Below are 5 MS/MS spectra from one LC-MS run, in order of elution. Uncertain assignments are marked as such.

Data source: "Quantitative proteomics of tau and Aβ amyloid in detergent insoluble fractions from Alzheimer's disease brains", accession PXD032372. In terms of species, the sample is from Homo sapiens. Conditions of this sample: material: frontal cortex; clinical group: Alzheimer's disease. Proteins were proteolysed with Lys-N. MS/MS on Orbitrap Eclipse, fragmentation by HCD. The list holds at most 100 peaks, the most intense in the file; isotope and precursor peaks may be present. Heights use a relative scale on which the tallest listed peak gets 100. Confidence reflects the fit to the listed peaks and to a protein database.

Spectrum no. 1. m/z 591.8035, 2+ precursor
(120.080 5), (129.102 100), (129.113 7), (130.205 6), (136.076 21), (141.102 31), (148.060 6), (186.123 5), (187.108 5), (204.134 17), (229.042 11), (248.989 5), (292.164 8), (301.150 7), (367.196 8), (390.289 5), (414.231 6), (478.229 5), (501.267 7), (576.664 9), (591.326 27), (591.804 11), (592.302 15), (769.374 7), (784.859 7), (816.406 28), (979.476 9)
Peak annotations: {"204.134": "y2 +KG", "367.196": "y3 +Y", "769.374": "y7", "301.150": "b2 +KD(cam)", "414.231": "b3 +I", "501.267": "b4 +S", "816.406": "b7 +LSD", "979.476": "b8 +Y", "186.123": "y2-H2O", "187.108": "y2-NH3", "591.804": "p^2", "136.076": "imm. Y", "592.302": "p^2 iso1"}
Best candidate: KD(cam)ISLSDYKG
Match probability: 0.35
Runners-up: (cam)-KDISLSDYKG (0.35); K(cam)DISLSDYKG (0.05)

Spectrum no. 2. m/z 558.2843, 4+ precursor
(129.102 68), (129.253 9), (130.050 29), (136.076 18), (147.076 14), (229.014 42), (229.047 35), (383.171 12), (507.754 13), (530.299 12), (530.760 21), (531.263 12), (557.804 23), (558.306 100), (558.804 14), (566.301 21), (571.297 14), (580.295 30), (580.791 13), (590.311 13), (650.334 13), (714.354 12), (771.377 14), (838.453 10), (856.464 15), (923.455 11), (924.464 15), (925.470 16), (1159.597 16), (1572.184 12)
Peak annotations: {"147.076": "y1 +Q", "590.311": "y5", "923.455": "b9", "530.760": "b10^2 +H", "1159.597": "b11 +V", "580.295": "b11^2", "714.354": "b15^2", "771.377": "b16^2 +N", "130.050": "y1-NH3", "571.297": "b11-H2O^2", "531.263": "b10^2 iso1"}
Best candidate: KVGSLDN(deam)AHHVPGGGNVKIDSQ
Match probability: 0.80

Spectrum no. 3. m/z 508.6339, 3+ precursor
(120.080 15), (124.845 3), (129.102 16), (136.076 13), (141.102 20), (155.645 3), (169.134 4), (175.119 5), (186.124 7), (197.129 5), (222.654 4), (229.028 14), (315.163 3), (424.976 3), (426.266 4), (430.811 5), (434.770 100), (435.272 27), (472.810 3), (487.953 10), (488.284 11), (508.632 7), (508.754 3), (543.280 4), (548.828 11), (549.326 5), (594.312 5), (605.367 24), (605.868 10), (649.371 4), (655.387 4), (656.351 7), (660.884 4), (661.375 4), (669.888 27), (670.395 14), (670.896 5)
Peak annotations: {"175.119": "y1 +R", "222.654": "y3^2 +RI", "434.770": "y7^2", "548.828": "y9^2 +ID", "605.367": "y10^2 +I", "669.888": "y11^2 +E", "186.124": "b2 +GK", "315.163": "b3 +E", "656.351": "b6 +IID", "655.387": "y5-NH3", "660.884": "y11-H2O^2", "661.375": "y11-NH3^2", "508.632": "p^3", "169.134": "internal PV-CO", "197.129": "internal PV", "435.272": "y7^2 iso1", "549.326": "y9^2 iso1", "605.868": "y10^2 iso1", "670.395": "y11^2 iso1", "670.896": "y11^2 iso2"}
Best candidate: GKEIIDPVLDRIR
Match probability: 0.90

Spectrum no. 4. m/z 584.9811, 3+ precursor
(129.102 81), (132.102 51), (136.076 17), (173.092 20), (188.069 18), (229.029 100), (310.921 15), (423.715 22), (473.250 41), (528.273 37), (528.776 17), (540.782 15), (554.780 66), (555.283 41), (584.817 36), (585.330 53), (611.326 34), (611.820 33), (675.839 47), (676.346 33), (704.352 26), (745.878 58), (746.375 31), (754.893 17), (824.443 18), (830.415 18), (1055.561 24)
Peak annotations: {"132.102": "y1 +L", "423.715": "b7^2", "473.250": "b8^2 +V", "554.780": "b9^2 +Y", "611.326": "b10^2 +L", "675.839": "b11^2 +E", "704.352": "b12^2 +G", "754.893": "b13^2 +T", "745.878": "b13-H2O^2", "136.076": "imm. Y", "555.283": "b9^2 iso1", "676.346": "b11^2 iso1", "746.375": "b13-H2O^2 iso1"}
Best candidate: KALSDHH(cam)VYLEGTLL
Match probability: 0.30
Runners-up: KALSDH(cam)HVYLEGTLL (0.30); KALSD(cam)HHVYLEGTLL (0.15)

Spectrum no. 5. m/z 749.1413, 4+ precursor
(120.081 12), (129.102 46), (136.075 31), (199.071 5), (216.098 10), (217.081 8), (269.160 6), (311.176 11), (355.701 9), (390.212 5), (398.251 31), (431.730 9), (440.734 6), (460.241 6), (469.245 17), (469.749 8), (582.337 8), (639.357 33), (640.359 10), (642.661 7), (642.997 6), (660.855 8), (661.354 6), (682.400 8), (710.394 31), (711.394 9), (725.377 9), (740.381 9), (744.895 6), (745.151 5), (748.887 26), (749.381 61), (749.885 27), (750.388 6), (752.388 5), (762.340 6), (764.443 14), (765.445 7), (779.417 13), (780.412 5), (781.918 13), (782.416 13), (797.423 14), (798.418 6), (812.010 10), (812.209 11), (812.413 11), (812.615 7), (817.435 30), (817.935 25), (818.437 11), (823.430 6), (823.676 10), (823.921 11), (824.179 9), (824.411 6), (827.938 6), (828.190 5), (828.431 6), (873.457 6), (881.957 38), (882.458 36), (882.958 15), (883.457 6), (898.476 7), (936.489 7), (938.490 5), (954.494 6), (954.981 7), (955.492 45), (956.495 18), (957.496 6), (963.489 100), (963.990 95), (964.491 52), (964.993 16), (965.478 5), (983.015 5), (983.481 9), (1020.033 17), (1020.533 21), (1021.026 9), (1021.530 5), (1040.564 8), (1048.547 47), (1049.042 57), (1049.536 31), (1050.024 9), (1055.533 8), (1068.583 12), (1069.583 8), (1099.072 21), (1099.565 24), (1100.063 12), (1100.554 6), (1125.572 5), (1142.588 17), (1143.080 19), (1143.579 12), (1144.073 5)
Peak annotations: {"764.443": "y6", "936.489": "y8 +GD", "660.855": "y11^2 +LRD", "725.377": "y12^2 +E", "781.918": "y13^2 +L", "817.435": "y14^2 +A", "881.957": "y15^2 +E", "963.489": "y16^2 +Y", "642.661": "y16^3", "1020.033": "y17^2 +I", "1048.547": "y18^2 +G", "1099.072": "y19^2 +T", "1142.588": "y20^2 +S", "398.251": "b4", "582.337": "b6 +PS", "639.357": "b7 +G", "710.394": "b8 +A", "355.701": "b8^2", "797.423": "b9 +S", "898.476": "b10 +T", "955.492": "b11 +G", "1068.583": "b12 +I", "431.730": "y7-NH3^2", "954.494": "y16-H2O^2", "954.981": "y16-NH3^2", "311.176": "b7-H2O^2", "779.417": "b9-H2O", "390.212": "b9-H2O^2", "440.734": "b10-H2O^2", "469.245": "b11-H2O^2", "682.400": "a8", "216.098": "internal SGA", "136.075": "imm. Y", "469.749": "b11-H2O^2 iso1", "640.359": "b7 iso1", "642.997": "y16^3 iso1", "661.354": "y11^2 iso1", "711.394": "b8 iso1", "765.445": "y6 iso1", "782.416": "y13^2 iso1", "817.935": "y14^2 iso1", "818.437": "y14^2 iso2", "882.458": "y15^2 iso1", "882.958": "y15^2 iso2", "883.457": "y15^2 iso3", "956.495": "b11 iso1", "957.496": "b11 iso2", "963.990": "y16^2 iso1", "964.491": "y16^2 iso2", "964.993": "y16^2 iso3", "1020.533": "y17^2 iso1", "1021.026": "y17^2 iso2", "1021.530": "y17^2 iso3", "1049.042": "y18^2 iso1", "1049.536": "y18^2 iso2", "1069.583": "b12 iso1", "1099.565": "y19^2 iso1", "1100.063": "y19^2 iso2", "1143.080": "y20^2 iso1", "1143.579": "y20^2 iso2", "1144.073": "y20^2 iso3"}
Best candidate: RAAVPSGASTGIYEALELRDGDKQRYLG
Match probability: 0.99